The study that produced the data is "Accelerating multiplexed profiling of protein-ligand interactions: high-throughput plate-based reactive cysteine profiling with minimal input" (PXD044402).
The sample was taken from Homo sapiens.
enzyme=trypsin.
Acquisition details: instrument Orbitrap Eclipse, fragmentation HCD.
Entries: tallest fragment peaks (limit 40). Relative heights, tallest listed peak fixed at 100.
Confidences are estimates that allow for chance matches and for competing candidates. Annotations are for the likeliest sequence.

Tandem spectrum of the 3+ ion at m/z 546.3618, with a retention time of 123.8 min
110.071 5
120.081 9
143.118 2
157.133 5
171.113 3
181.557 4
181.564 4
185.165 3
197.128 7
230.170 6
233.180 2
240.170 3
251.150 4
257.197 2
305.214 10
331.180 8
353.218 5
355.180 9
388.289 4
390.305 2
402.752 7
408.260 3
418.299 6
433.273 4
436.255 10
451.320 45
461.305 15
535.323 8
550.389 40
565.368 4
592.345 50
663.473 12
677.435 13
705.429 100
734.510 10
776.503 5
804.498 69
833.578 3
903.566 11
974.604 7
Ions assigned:
451.320	y1 +K(tmtpro)
550.389	y2 +V
663.473	y3 +I
734.510	y4 +A
833.578	y5 +V
436.255	b1 +(tmtpro)-M
535.323	b2 +V
592.345	b3 +G
705.429	b4 +L
804.498	b5 +V
903.566	b6 +V
974.604	b7 +A
408.260	a1
677.435	a4
776.503	a5
143.118	int(GL-28)
171.113	int(GL)
305.214	cleaved tag
Peptide call: (tmtpro)-MVGLVVAIVK(tmtpro)
Conf.: confident
PTMs: a TMTpro tag on the N-terminus and a TMTpro tag on K10
Formula: C64[13C]14H139N13[15N]4O17S
Intensity explained: 77%
Bond coverage: 9 of 9
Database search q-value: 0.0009
Protein: Pseudouridylate synthase 1 homolog (PUS1, Q9Y606)
Species: Homo sapiens